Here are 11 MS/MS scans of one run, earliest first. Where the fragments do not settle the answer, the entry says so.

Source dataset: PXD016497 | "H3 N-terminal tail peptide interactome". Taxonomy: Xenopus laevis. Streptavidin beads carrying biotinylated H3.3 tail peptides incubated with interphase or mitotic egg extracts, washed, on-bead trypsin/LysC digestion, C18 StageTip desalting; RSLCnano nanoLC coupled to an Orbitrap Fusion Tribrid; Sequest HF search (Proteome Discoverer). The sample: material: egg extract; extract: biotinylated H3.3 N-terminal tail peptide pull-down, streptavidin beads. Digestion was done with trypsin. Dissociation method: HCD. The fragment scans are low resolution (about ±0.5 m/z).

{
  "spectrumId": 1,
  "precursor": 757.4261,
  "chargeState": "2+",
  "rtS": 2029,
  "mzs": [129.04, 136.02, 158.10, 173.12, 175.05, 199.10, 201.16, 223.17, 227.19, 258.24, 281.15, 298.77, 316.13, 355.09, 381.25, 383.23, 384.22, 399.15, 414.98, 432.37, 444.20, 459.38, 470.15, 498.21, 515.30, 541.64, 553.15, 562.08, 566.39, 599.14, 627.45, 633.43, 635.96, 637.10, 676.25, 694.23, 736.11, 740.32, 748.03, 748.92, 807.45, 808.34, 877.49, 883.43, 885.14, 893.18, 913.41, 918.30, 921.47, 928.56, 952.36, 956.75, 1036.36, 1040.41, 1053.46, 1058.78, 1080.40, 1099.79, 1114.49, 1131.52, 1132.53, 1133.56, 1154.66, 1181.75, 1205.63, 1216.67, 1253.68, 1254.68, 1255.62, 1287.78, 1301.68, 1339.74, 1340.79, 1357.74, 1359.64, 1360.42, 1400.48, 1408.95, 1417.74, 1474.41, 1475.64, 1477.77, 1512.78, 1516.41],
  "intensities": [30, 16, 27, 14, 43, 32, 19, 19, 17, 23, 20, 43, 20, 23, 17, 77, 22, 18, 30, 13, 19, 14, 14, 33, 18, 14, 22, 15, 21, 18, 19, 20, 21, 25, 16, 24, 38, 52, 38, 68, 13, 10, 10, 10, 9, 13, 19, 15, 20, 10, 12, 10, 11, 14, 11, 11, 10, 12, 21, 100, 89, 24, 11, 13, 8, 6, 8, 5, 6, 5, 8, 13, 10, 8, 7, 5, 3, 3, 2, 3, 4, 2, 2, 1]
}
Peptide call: LIRPLNSSATGATGR - near certain, 99%
Monoisotopic mass: 1512.8372 Da; Share of listed intensity explained: 42%
Assigned peaks: y12 = 1131.52; y12 isotope = 1132.53; b3 = 383.23; y1 = 175.05; prec-18(2+) = 748.03; a2 = 199.10; y1-17 = 158.10; a3 = 355.09; b3 isotope = 384.22; y12(2+) = 566.39; y12-17 = 1114.49; y10 = 921.47; y7 = 633.43; y3-17 = 316.13; y5-17 = 444.20; b2 = 227.19; y6 = 562.08; y9 = 807.45; b12 = 1181.75; b14 = 1339.74; b9 = 952.36; b10 = 1053.46; b14 isotope = 1340.79; y13 = 1287.78; y14 = 1400.48

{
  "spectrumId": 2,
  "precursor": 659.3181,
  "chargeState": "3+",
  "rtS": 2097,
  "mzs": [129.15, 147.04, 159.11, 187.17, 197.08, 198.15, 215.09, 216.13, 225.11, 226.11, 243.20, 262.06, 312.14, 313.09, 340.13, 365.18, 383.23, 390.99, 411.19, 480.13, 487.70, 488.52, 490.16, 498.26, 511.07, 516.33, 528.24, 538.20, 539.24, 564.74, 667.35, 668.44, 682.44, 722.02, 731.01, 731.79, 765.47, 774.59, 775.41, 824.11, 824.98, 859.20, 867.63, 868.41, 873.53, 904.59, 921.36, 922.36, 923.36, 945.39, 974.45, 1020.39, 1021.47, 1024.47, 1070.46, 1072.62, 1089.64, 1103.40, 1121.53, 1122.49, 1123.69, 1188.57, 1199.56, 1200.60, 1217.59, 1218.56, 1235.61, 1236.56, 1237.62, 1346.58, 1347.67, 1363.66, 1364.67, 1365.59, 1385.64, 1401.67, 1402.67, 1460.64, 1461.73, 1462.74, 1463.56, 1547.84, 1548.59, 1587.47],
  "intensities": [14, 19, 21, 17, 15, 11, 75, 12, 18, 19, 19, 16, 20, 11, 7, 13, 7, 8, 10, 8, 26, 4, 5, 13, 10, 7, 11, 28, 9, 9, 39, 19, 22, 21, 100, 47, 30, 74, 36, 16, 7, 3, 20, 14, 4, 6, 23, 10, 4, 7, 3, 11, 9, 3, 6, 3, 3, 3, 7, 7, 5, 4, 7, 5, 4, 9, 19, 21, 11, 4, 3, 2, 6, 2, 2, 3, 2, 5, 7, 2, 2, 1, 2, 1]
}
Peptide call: Q[Deamidated]LSVSPQNTVGVRCDEDK - very likely, 90%
Monoisotopic mass: 1974.9317 Da; Share of listed intensity explained: 59%
Assigned peaks: y13(2+) = 731.01; a2 = 215.09; y14(2+) = 774.59; y6 = 765.47; y13(3+) = 487.70; y8 = 921.36; y12(2+) = 682.44; y13-18(2+) = 722.02; y16(2+) = 867.63; b3-18 = 312.14; y1 = 147.04; b2-17 = 226.11; b2 = 243.20; y11 = 1235.61; b2-18 = 225.11; y2 = 262.06; y15(2+) = 824.11; y1-18 = 129.15; b5-18 = 498.26; b10(2+) = 528.24; y9 = 1020.39; b4-18 = 411.19; y9(2+) = 511.07; y8 isotope = 922.36; y11-17 = 1218.56; y9 isotope = 1021.47; y3 = 390.99; y6(2+) = 383.23; b5 = 516.33; y10 = 1121.53; y13 = 1460.64; y11-18 = 1217.59; y12-17 = 1346.58; y12-17 isotope = 1347.67; y12 = 1363.66; y14 = 1547.84

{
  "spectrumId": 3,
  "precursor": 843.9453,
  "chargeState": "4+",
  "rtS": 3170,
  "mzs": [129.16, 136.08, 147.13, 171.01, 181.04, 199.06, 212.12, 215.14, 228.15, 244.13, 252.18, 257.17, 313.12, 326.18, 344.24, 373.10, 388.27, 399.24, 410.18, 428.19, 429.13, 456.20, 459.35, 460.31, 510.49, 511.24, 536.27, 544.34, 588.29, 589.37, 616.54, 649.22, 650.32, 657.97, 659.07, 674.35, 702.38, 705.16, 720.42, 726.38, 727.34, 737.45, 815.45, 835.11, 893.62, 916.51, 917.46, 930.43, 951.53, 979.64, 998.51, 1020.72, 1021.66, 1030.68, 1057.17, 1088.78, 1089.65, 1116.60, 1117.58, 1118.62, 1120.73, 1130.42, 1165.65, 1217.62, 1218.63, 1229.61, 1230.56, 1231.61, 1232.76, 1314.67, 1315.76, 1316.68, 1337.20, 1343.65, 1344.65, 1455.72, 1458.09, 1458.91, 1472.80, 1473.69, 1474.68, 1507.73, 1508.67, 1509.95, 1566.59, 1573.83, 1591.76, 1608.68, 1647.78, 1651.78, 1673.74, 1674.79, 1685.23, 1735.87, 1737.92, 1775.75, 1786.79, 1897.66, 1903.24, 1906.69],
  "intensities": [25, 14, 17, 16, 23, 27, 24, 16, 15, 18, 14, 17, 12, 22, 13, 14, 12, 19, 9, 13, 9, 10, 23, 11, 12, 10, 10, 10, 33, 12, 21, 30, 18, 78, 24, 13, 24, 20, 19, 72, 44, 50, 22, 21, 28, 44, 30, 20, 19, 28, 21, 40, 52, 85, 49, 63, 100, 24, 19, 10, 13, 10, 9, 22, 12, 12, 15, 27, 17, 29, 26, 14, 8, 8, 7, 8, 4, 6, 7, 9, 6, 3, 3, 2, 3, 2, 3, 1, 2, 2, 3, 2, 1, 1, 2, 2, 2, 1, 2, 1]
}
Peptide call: KKPTPIQLN[Deamidated]PNPEGTAVNGTPTAETNLEALQK - toss-up, 40%; or KKPTPIQ[Deamidated]LNPNPEGTAVNGTPTAETNLEALQK - long shot, 15%; or KKPTPIQLNPNPEGTAVN[Deamidated]GTPTAETNLEALQK - long shot, 10%
These differ only in where the modification sits.
Assigned peaks, assuming the first: y12(2+) = 657.97; b9 = 1021.66; y8 = 916.51; y5 = 588.29; y8 isotope = 917.46; y12 = 1314.67; b19(2+) = 979.64; y12 isotope = 1315.76; b2(2+) or y1-18 = 129.16; y10 = 1116.60; y4 = 459.35; a3 = 326.18; y7 = 815.45; y11 = 1217.62; y10 isotope = 1117.58; b2 = 257.17; y1 = 147.13; b4(2+) = 228.15; y11 isotope = 1218.63; y3 = 388.27; b24(2+) = 1229.61; y5 isotope = 589.37; y14-17 = 1455.72; y14 = 1472.80; b13 = 1458.91; b28(2+) = 1458.09

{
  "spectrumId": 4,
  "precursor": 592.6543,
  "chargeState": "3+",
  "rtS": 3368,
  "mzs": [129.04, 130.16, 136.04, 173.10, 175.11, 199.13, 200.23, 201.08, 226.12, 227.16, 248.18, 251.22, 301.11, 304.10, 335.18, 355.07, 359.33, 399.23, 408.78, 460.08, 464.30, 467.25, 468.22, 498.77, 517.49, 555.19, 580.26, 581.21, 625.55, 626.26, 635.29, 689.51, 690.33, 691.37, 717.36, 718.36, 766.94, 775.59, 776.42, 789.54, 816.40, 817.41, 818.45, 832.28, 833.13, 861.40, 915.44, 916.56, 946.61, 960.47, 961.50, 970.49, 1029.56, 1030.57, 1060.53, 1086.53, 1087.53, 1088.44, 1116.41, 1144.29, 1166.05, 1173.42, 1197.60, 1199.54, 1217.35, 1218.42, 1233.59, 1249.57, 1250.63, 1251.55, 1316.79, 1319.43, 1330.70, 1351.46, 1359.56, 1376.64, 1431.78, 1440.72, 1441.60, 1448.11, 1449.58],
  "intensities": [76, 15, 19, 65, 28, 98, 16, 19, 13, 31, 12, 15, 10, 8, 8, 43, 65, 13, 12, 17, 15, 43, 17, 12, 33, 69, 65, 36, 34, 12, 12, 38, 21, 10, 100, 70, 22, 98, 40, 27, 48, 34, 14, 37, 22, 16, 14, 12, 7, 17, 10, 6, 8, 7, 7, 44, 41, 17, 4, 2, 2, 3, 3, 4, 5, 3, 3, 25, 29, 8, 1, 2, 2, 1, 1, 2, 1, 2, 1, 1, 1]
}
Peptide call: ILGDKYGNVVHLYER - near certain, 99%
Monoisotopic mass: 1774.9366 Da; Share of listed intensity explained: 55%
Assigned peaks: y5 = 717.36; a2 = 199.13; y13(2+) = 775.59; y14(3+) = 555.19; y4 = 580.26; y5(2+) = 359.33; y6 = 816.40; y9 = 1086.53; y3 = 467.25; y11(2+) = 689.51; y14(2+) = 832.28; y10(2+) = 625.55; y13(3+) = 517.49; b2 = 227.16; y1 = 175.11; y10 = 1249.57; imm Y = 136.04; y3 isotope = 468.22; b9 = 960.47; y11(3+) = 460.08; b8 = 861.40; y7 = 915.44; b4 = 399.23; y6(2+) = 408.78; b9 isotope = 961.50; y8 = 1029.56; y2 = 304.10

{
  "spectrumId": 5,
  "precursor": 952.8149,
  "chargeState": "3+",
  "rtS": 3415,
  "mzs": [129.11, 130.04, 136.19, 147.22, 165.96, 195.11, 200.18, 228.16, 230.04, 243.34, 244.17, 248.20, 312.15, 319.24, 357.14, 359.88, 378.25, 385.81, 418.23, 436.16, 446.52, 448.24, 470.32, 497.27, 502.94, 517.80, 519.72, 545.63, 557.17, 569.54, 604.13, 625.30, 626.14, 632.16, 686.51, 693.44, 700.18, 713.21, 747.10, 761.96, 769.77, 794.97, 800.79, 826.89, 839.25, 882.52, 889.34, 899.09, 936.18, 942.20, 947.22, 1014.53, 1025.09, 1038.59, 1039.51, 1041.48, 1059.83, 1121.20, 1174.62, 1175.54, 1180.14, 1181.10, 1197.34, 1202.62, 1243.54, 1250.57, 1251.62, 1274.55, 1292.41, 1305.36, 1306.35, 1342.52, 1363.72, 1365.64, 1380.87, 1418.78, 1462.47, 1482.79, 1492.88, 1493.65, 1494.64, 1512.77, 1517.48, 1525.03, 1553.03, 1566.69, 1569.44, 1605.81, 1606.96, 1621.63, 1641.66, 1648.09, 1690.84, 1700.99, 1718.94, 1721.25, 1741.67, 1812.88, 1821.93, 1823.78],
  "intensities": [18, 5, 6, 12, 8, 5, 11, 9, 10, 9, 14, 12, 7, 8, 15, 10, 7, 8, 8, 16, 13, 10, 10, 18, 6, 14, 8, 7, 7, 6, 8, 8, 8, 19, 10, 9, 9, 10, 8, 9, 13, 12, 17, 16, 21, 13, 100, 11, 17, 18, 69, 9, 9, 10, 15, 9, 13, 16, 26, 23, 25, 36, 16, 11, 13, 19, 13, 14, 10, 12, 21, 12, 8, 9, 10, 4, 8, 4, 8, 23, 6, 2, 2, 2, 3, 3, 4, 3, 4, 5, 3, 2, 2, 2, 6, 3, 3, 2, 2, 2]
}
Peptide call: FVIHPESNNVIIIETDHNAYTEATK as its M+1 isotope - near certain, 98%
Monoisotopic mass: 2854.4137 Da; Share of listed intensity explained: 20%
Assigned peaks: y21(2+) = 1180.14; y11 or b11 = 1250.57; b4 = 497.27; y1-18 = 129.11; y9(2+) = 517.80; b20(3+) = 769.77; y1 = 147.22; y23(2+) = 1305.36; y2 = 248.20; b9 = 1038.59; y4 = 448.24; y18-18(2+) = 1014.53; b12 = 1363.72; y13 = 1492.88; y13(2+) = 747.10; b9(2+) = 519.72; y3 = 319.24; b10(2+) = 569.54; y15 = 1718.94; imm Y = 136.19; b16 = 1821.93

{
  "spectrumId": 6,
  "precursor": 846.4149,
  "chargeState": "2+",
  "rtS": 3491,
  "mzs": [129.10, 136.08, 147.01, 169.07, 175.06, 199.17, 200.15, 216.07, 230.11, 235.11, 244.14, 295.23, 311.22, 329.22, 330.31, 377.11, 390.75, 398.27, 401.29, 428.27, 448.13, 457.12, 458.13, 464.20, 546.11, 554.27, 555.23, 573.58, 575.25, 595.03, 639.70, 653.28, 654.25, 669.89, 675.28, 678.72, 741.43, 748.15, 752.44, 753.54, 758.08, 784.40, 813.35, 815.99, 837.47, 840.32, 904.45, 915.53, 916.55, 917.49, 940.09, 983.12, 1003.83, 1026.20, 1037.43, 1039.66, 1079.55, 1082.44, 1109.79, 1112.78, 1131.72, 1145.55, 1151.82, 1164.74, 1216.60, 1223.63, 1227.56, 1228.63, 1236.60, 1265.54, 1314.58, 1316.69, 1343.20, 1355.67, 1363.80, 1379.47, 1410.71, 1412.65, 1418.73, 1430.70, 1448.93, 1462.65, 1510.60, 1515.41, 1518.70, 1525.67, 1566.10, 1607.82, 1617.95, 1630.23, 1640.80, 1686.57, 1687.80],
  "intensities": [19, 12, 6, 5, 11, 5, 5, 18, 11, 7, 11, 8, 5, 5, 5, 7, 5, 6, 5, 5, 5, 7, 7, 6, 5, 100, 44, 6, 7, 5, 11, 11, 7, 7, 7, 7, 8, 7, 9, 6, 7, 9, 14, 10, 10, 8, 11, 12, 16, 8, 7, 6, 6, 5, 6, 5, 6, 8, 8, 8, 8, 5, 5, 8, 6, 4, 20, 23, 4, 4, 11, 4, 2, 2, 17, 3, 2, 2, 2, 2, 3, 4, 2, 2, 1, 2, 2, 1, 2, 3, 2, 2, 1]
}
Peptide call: DNFSPSQYVVPPQGR as its M+1 isotope - near certain, 98%
Monoisotopic mass: 1689.8111 Da; Share of listed intensity explained: 35%
Assigned peaks: y5 = 554.27; y5 isotope = 555.23; y11 = 1227.56; imm Y = 136.08; y8 = 915.53; b2 = 230.11; y6 = 653.28; y1 = 175.06; y12 or b12-17 = 1314.58; y7 = 752.44; b3 = 377.11; y4 = 457.12; b11-18 = 1216.60; b4 = 464.20

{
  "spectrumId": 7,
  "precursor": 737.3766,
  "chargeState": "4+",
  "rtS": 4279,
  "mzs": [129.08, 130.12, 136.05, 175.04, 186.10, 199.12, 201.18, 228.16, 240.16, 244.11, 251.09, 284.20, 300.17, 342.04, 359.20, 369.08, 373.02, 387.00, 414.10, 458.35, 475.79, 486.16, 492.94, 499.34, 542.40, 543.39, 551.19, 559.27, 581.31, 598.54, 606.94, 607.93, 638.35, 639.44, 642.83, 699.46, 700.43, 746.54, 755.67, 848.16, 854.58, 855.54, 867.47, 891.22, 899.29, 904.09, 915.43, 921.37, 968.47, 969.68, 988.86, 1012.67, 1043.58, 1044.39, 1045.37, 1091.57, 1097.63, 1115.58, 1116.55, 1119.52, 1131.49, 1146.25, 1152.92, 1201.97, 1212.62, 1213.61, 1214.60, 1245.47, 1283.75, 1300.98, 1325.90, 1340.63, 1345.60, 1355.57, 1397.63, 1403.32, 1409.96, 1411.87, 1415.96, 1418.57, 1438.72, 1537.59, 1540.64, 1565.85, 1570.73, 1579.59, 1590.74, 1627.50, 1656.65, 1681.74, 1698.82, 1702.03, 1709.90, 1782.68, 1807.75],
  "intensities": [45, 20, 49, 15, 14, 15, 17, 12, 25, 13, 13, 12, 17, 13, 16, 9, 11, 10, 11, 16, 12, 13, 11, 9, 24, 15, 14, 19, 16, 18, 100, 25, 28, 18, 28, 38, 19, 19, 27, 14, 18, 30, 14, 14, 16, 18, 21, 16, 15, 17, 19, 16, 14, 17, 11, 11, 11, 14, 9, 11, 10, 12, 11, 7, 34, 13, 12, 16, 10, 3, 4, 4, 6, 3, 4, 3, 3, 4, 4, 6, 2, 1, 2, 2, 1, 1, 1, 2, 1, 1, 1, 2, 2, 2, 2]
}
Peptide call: GSIEVLIKEYSSELNAPSLDSDSHARK as its M+1 isotope - very likely, 90%
Monoisotopic mass: 2944.4778 Da; Share of listed intensity explained: 38%
Assigned peaks: y11(2+) = 606.94; imm Y = 136.05; y1-18 = 129.08; y13(2+) = 699.46; y11 = 1212.62; b3-18 = 240.16; y8 = 915.43; y18(2+) = 988.86; y5 = 598.54; b9 = 969.68; y8(2+) or a5 = 458.35; b6-18 or y5-17 = 581.31; a4 = 359.20; b16(2+) = 867.47; y10 = 1115.58; y11 isotope = 1213.61; b5 = 486.16; y10-18 = 1097.63; y12 = 1283.75; y10 isotope = 1116.55; y13 = 1397.63

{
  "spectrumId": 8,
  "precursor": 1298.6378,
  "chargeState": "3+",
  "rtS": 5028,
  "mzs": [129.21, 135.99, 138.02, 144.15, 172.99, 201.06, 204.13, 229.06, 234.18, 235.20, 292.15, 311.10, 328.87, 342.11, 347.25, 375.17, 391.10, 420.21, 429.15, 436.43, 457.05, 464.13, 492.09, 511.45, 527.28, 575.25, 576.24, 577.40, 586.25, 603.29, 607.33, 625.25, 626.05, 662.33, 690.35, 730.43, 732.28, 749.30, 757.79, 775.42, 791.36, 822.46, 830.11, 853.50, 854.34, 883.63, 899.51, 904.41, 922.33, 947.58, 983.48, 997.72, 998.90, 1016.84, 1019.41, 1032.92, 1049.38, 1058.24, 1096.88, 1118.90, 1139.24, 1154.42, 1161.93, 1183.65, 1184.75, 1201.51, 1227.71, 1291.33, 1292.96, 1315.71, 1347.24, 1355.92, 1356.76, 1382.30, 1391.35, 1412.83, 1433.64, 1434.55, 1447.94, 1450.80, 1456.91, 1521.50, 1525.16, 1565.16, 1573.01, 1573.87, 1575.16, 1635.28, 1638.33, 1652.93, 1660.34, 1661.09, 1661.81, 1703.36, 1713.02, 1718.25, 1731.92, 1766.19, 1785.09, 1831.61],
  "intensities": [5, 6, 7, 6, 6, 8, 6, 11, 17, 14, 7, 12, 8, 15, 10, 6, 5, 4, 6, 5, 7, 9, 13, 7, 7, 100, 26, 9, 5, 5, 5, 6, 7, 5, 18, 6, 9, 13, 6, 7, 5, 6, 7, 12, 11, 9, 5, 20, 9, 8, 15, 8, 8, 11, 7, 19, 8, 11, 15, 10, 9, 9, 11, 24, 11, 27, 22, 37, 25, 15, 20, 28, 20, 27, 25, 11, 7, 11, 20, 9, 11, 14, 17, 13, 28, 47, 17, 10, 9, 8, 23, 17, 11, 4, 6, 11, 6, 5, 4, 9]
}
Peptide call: LSQYQEPHSLPGVRVDSGIQ[Deamidated]EGSDISIFYDPMISK - toss-up, 45%
Assigned peaks: y5 = 575.25; b24(2+) = 1291.33; b26-18(2+) = 1382.30; y5 isotope = 576.24; prec-18(3+) = 1292.96; b26(2+) = 1391.35; b30(2+) = 1660.34; b27(2+) = 1447.94; b19(2+) = 1032.92; y6 = 690.35; y28(2+) = 1525.16; y2 = 234.18; b20(2+) = 1096.88; b8 = 983.48; b28(2+) = 1521.50; b6 = 749.30; y7 = 853.50; y26(2+) = 1412.83; y28(3+) = 1016.84; b21(2+) = 1161.93; y3 = 347.25; b2 = 201.06; b17(2+) = 947.58; imm Y = 135.99; y1-18 = 129.21; b5-17 = 603.29

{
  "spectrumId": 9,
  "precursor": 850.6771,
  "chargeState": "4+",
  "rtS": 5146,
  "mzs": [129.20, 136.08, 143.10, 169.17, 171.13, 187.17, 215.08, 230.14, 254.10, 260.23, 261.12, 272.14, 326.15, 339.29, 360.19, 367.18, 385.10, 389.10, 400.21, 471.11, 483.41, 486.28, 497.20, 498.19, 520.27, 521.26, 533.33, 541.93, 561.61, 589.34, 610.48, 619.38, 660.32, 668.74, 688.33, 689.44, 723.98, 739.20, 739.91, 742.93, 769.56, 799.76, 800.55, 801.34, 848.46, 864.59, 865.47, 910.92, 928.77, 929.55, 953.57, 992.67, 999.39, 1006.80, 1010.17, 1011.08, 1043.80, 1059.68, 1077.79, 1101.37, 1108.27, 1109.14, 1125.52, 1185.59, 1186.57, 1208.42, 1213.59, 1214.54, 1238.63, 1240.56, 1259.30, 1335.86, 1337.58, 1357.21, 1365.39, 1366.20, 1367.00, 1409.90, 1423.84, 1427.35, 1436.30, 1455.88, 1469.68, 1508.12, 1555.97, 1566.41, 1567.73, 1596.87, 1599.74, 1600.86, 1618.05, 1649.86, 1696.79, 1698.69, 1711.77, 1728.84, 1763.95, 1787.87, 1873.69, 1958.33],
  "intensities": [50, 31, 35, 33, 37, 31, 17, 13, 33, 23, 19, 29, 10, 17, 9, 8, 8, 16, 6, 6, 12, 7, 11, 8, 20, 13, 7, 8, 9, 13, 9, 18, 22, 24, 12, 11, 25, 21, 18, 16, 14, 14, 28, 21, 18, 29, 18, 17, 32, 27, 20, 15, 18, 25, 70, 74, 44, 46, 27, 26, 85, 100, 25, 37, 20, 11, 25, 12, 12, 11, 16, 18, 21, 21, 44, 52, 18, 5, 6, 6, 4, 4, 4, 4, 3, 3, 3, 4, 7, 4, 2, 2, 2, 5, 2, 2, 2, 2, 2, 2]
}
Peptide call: VATIGTKPDSNTPVYQESYERM[Oxidation]E[Methyl]ALVTELK - long shot, 35%; or VATIGTKPDSNTPVYQESYER[Methyl]M[Oxidation]EALVTELK - long shot, 35%; or VATIGTKPDSNTPVYQESYE[Methyl]RM[Oxidation]EALVTELK - long shot, 10%
These differ only in where the modification sits.
Assigned peaks, assuming the first: y18(2+) = 1108.27; y16(2+) = 1010.17; y1-18 = 129.20; y17(2+) = 1059.68; y23(2+) = 1365.39; y27(3+) = 1043.80; b2 = 171.13; b12 = 1185.59; a2 = 143.10; b3-18 = 254.10; y15(2+) = 928.77; imm Y = 136.08; y14(2+) = 864.59; b3 = 272.14; y2 = 260.23; y18(3+) = 739.20; b12 isotope = 1186.57; b10-17 or y24(3+) = 953.57; y15(3+) = 619.38; y21(2+) = 1259.30; y3 = 389.10; y5 = 589.34; y10(2+) = 610.48; b4 or b8(2+) = 385.10; b4-18 = 367.18; y26(2+) = 1508.12; b26(2+) = 1455.88; y27-18(2+) = 1555.97

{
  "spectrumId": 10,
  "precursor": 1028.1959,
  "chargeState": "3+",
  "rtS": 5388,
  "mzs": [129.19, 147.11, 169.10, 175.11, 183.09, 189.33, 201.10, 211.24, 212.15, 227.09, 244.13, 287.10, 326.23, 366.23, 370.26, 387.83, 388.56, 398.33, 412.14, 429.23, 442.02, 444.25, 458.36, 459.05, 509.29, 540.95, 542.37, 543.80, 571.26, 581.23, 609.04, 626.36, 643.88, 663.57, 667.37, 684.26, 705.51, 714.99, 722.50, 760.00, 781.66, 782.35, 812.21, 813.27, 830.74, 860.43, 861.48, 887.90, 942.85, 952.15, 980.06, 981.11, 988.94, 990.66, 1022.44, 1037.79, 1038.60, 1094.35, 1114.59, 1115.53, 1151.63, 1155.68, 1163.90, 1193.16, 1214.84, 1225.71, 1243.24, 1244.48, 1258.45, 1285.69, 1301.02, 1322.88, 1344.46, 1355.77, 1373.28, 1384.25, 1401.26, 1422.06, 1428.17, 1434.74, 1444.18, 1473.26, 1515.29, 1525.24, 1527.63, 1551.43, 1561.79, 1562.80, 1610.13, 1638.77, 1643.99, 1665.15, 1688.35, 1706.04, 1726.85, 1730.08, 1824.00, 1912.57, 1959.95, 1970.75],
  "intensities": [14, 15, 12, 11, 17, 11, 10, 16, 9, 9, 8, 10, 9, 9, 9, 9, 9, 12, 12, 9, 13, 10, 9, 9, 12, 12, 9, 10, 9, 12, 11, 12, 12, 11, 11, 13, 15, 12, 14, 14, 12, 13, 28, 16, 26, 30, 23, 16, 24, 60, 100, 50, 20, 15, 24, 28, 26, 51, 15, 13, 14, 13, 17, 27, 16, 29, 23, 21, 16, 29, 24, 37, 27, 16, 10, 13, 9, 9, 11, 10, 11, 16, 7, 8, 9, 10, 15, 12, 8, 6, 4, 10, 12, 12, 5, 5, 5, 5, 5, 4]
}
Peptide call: IDPLGTGQLLDPSNVYLGQCHPSSTTVLR as its M+1 isotope - very likely, 90%
Monoisotopic mass: 3080.5601 Da; Share of listed intensity explained: 30%
Assigned peaks: y18(2+) = 980.06; y27(3+) = 952.15; y20(2+) = 1094.35; y8 = 860.43; y12 = 1285.69; y19(2+) = 1037.79; y23(2+) = 1243.24; y22(2+) = 1214.84; y16(2+) = 887.90; b10-18 or y28(3+) = 990.66; y14 = 1561.79; b8 = 782.35; y14(2+) = 781.66; y14 isotope = 1562.80; a7 = 626.36; y1 = 175.11; a2 = 201.10; y3-17 = 370.26; b3 = 326.23; y15-17 = 1643.99

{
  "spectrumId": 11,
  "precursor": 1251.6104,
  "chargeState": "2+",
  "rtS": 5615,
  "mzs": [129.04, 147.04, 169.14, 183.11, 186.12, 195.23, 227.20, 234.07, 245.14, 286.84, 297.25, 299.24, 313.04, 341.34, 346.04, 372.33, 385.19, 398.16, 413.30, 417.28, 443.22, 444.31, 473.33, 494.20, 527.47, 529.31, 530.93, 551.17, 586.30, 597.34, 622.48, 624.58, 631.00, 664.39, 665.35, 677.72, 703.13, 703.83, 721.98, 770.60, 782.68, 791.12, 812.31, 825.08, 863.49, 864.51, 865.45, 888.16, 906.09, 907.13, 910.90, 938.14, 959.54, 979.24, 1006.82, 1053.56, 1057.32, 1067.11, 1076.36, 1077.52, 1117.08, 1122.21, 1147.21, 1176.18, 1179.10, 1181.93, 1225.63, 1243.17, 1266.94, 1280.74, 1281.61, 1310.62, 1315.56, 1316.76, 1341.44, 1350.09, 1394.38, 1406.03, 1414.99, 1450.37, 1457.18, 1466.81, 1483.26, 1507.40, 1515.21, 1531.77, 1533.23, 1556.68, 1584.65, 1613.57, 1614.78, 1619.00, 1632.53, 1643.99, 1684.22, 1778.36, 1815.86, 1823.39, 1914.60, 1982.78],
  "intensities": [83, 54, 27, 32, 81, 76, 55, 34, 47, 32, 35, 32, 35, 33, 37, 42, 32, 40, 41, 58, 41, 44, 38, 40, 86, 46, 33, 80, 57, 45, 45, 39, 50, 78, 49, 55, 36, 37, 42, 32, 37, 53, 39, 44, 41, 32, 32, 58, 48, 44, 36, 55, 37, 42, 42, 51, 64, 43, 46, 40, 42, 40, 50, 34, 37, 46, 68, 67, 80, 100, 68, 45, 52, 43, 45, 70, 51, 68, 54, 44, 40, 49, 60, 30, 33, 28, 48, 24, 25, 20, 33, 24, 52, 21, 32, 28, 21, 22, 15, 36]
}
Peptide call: ILSEENSDFSVNLFNQLSTESK as its M+1 isotope - very likely, 90%
Monoisotopic mass: 2500.1969 Da; Share of listed intensity explained: 16%
Assigned peaks: y11 = 1280.74; y1-18 = 129.04; y5 = 551.17; y6 = 664.39; y11 isotope = 1281.61; b2 = 227.20; y1 = 147.04; y9 = 1053.56; y13 = 1466.81; b4 = 443.22; y2 = 234.07; y16 = 1815.86; y14 = 1613.57